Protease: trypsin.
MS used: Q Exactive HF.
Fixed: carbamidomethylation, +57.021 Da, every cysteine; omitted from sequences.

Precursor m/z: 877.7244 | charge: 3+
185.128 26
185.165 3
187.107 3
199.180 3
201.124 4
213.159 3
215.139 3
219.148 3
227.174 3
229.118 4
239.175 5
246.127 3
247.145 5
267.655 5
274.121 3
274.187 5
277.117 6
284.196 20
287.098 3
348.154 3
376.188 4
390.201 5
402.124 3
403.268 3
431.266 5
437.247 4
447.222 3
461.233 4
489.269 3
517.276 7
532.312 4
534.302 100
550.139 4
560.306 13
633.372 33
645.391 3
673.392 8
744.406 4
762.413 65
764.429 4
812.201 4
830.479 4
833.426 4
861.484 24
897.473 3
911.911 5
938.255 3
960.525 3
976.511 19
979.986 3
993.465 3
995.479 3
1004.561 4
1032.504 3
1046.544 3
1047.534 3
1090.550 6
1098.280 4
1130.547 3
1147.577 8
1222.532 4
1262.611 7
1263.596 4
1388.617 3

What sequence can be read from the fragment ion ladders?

Precursor: m/z 877.7244; charge: 3+; neutral mass: 2630.151 Da.

Take water plus a proton (19.018) as the start and read the y series from the C-terminus:
y2 274.187: +255.169 = tentatively R + V, order unknown
y3 437.247: +163.060 = Y
y4 534.302: +97.055 = P
y5 633.372: +99.070 = V
y6 762.413: +129.041 = E
y7 861.484: +99.071 = V
y8 976.511: +115.027 = D
y9 1090.550: +114.039 = N
y10 1147.577: +57.027 = G
y11 1262.611: +115.034 = D
Gap from the last y ion to MH+: 1368.55 = an open gap

Start at 1.007 (a proton) and follow the b series from the N-terminus:
b2 185.128: +184.121 = tentatively A + L/I, order unknown
b3 284.196: +99.068 = V
b4 431.266: +147.070 = F
b5 560.306: +129.040 = E
b6 673.392: +113.086 = L/I
b7 833.426: +160.034 = C(+57.02)
b8 993.465: +160.039 = C(+57.02)
b10 1222.532: +229.067 = tentatively D + N, order unknown

Joining the ladders at b 1222.532 and y 1262.611: 147.02 = M(+15.99)

Together the steps give [184.121 Da]VFELCC[229.067 Da]M[Oxidation]DGNDVEVPY[255.169 Da], with each open stretch written as its mass. Each L may be isoleucine.

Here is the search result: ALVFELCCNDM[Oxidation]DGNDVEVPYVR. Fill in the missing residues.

AL weighs 184.121, for the gap of 184.121.
ND weighs 229.070, for the gap of 229.067.
VR weighs 255.170, for the gap of 255.169.
Whole peptide: calculated 2630.145 Da, measured 2630.151.

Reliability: 99%
Fragment assignments: y4 = 534.302 | y6 = 762.413 | y5 = 633.372 | b2 = 185.128 | y7 = 861.484 | b3 = 284.196 | y8 = 976.511 | b5 = 560.306 | y10 = 1147.577 | b6 = 673.392 | y11 = 1262.611 | y4-NH3 = 517.276 | int(FE) = 277.117 | y9 = 1090.550 | b4 = 431.266 | y4++ = 267.655 | int(FEL) = 390.201 | int(VF) = 247.145 | y2 = 274.187 | b7 = 833.426 | int(VFE) = 376.188 | a5 = 532.312 | int(CCND) = 550.139 | int(VE-CO) = 201.124 | y6-H2O = 744.406 | int(VE) = 229.118 | y3 = 437.247 | b10 = 1222.532 | int(VF-CO) = 219.148 | y10-NH3 = 1130.547 | int(LC) = 274.121 | b8 = 993.465 | int(LV-CO) = 185.165 | int(LV) = 213.159 | a4 = 403.268 | int(LC-CO) = 246.127 | int(DGND) = 402.124 | int(LVFE) = 489.269 | int(DGN) = 287.098